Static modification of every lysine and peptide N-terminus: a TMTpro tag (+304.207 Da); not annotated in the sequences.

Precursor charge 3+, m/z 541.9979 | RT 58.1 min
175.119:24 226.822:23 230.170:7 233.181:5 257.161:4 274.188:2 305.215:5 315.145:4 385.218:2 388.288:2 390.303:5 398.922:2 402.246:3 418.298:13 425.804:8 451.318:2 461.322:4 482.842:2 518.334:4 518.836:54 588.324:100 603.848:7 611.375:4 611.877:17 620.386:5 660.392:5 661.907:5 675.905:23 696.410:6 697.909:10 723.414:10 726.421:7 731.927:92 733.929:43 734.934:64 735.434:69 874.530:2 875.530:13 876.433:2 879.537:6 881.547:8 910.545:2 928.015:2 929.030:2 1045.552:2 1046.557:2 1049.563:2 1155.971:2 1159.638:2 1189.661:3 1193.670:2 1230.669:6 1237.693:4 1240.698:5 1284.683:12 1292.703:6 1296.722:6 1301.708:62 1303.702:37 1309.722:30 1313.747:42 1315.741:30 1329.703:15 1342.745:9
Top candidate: IKADWQVR
Reliability: 99%
Mods: only the fixed ones; Formula: C62[13C]14H124N16[15N]4O18; Monoisotopic mass: 1622.9754 Da; Share of listed intensity explained: 28%; Bonds covered: 7 of 7; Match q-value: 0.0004
Fragment matches: 175.119 (y1), 257.161 (y2-NH3), 274.188 (y2), 305.215 (intact tag), 385.218 (y3-NH3), 390.303 (a1), 402.246 (y3), 418.298 (b1), 425.804 (b2++), 461.322 (b3++), 518.836 (b4++), 588.324 (y4), 603.848 (y7++), 611.877 (b5++), 675.905 (b6++), 1189.661 (y7-NH3)

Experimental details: For digestion, trypsin was used. Instrument for these spectra: Orbitrap Fusion Lumos.